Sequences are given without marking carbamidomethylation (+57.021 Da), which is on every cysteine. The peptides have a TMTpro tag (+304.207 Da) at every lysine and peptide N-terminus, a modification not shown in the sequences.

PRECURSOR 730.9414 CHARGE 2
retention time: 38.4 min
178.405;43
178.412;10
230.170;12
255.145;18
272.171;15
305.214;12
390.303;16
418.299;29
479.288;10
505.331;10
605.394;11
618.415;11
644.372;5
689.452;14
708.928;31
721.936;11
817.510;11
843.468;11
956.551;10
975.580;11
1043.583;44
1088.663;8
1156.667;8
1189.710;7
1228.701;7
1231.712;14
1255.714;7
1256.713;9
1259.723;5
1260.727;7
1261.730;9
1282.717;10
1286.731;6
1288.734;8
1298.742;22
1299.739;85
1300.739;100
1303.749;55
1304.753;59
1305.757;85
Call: LSLAQTGLTPR
Match probability: 99%
Formula: C58[13C]7H114N16[15N]2O19; Theoretical neutral mass: 1459.8683 Da; Precursor mass error: -0.0 ppm; Explained intensity: 28%; Bond coverage: 8 of 10; Observed mass: 1459.868 Da
Labelled peaks: 255.145: y2-NH3, 272.171: y2, 305.214: tag ion, 390.303: a1, 418.299: b1, 505.331: b2, 618.415: b3, 644.372: y6, 689.452: b4, 721.936: precursor-H2O²⁺, 817.510: b5, 843.468: y8, 956.551: y9, 975.580: b7, 1043.583: y10, 1088.663: b8, 1189.710: b9

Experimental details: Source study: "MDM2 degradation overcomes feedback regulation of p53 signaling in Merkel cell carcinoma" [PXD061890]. Source species: Homo sapiens. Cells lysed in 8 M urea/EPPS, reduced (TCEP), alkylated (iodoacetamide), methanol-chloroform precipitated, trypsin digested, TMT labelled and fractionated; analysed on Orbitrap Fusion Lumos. The digest was prepared with trypsin. Recorded with HCD fragmentation (instrument: Orbitrap Fusion Lumos).